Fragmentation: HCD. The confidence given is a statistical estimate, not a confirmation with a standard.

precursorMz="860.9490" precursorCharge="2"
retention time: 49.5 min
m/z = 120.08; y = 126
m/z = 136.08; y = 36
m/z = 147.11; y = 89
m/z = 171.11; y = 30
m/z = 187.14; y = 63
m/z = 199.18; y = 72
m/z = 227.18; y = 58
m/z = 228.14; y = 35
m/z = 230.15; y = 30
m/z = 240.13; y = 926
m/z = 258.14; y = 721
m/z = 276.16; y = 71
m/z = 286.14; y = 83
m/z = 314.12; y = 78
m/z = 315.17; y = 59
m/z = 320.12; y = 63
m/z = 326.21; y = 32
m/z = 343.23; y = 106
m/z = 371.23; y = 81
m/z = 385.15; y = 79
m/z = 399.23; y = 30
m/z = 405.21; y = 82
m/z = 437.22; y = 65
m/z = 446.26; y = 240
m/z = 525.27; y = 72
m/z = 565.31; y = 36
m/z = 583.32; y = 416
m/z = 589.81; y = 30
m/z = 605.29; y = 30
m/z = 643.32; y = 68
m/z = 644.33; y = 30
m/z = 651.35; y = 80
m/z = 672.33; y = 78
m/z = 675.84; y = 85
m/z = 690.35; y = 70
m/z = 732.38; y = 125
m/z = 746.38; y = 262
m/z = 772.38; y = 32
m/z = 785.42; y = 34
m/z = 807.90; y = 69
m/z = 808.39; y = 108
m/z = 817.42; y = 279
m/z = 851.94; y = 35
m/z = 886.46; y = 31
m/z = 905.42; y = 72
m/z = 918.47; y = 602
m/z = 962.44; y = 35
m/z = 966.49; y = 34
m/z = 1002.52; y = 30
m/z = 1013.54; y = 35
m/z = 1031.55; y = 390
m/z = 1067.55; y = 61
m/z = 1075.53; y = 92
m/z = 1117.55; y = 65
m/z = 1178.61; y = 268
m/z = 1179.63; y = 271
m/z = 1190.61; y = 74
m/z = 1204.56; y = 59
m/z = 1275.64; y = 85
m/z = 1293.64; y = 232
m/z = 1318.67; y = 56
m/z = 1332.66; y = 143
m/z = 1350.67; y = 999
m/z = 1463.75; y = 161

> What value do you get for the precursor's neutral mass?
Evaluating 2 × (m/z − 1.00728) gives 1719.883 Da.

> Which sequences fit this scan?
GSLLGDFLTAYHGLEK, 99%

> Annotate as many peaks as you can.
immonium F 120.08, immonium Y 136.08, y1+ 147.11, int. LG 171.11, int. LL-CO 199.18, int. LL 227.18, a3+ 230.15, b3-H2O+ 240.13, b3+ 258.14, y2+ 276.16, int. LGD 286.14, int. GDF 320.12, a4+ 343.23, b4+ 371.23, int. LLGD 399.23, int. HGLE 437.22, y4+ 446.26, b6-H2O+ 525.27, y5-H2O+ 565.31, y5+ 583.32, y10++ 589.81, b7-H2O+ 672.33, y12++ 675.84, b7+ 690.35, y13++ 732.38, y6+ 746.38, b8-H2O+ 785.42, y7+ 817.42, precursor-H2O++ 851.94, b9-H2O+ 886.46, y8+ 918.47, y9-H2O+ 1013.54, y9+ 1031.55, y10+ 1178.61, b12+ 1275.64, y11+ 1293.64, b13+ 1332.66, y12+ 1350.67, y13+ 1463.75